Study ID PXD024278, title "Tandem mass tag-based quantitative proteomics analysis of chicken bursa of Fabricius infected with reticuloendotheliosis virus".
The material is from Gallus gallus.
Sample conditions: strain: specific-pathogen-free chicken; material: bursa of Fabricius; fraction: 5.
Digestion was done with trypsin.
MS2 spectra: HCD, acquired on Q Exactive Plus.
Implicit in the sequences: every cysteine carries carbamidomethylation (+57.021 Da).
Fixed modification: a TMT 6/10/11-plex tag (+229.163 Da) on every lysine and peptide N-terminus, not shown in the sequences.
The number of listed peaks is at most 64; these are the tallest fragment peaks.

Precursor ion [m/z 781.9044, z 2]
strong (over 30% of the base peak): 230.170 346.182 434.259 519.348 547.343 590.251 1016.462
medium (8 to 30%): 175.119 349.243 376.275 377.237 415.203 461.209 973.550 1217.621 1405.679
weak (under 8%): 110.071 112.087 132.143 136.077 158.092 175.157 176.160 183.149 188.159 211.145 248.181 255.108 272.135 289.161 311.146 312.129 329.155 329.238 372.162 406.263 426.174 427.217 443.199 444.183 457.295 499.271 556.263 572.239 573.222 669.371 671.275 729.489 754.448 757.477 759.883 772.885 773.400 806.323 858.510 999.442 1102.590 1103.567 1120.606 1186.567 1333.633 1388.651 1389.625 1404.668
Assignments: y1 +R at 175.119, y2 +N at 289.161, y3 +G at 346.182, y4 +N(+0.98) at 461.209, y5 +E at 590.251, y7 +TD at 806.323, y9 +PI at 1016.462, y11 +GI at 1186.567, b1 +F at 377.237, b2 +G at 434.259, b3 +I at 547.343, b5 +PI at 757.477, b7 +TD at 973.550, b8 +E at 1102.590, b9 +N(+0.98) at 1217.621, y1-17 at 158.092, y2-17 at 272.135, y3-17 at 329.155, y4-18 at 443.199, y4-17 at 444.183, y5-18 at 572.239, y5-17 at 573.222, y9-17 at 999.442, a1 at 349.243, a2 at 406.263, a3 at 519.348, a5 at 729.489, internal IP-28 at 183.149, internal IP at 211.145, internal PITD at 427.217, internal PITDE at 556.263, Imm-R-17 at 112.087, tag ion at 230.170
Suggested sequence: FGIPITDEN(+0.98)GNR
Probability correct: 99%
Mods: deamidation on N9 | Formula: C65[13C]4H108N17[15N]O23 | Explained intensity: 83% | Bonds covered: 9 of 11 | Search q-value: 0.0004 | Protein: Sidoreflexin (SFXN1, A0A8V0YEH8) | Location: 245-256 | Species: Gallus gallus | Precursor neutral mass: 1561.794 Da | Order not fixed by the main ion series: P4-I5, T6-D7